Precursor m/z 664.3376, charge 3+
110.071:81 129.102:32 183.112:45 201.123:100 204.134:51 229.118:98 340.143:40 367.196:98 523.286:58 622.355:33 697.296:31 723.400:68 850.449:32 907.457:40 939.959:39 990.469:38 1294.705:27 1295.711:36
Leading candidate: LDEAMHPLTLM[Oxidation]TVGVYGK - fairly confident
Mods: oxidation on M11; Calculated mass: 1989.9904 Da; Matched intensity: 84%; Protein: Protein-methionine-sulfoxide reductase catalytic subunit MsrP (msrP, Q8XB74); Location: 210-227; Taxon: Escherichia coli; Precursor neutral mass: 1989.991 Da; Order not shown by the fragments: L1-D2, E3-H6, P7-M11, G14-V15, G17-K18
Assignments: 204.134 -> y2; 367.196 -> y3; 523.286 -> y5; 622.355 -> y6; 723.400 -> y7; 1294.705 -> y12; 229.118 -> b2; 697.296 -> b6; 129.102 -> y1-H2O; 340.143 -> b6-H2O²⁺; 990.469 -> b9-H2O; 201.123 -> a2; 110.071 -> immonium H; 1295.711 -> y12 iso1

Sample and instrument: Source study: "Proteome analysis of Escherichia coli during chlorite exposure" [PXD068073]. Organism: Escherichia coli. The proteins had been digested by trypsin. Acquisition was done on Orbitrap Astral.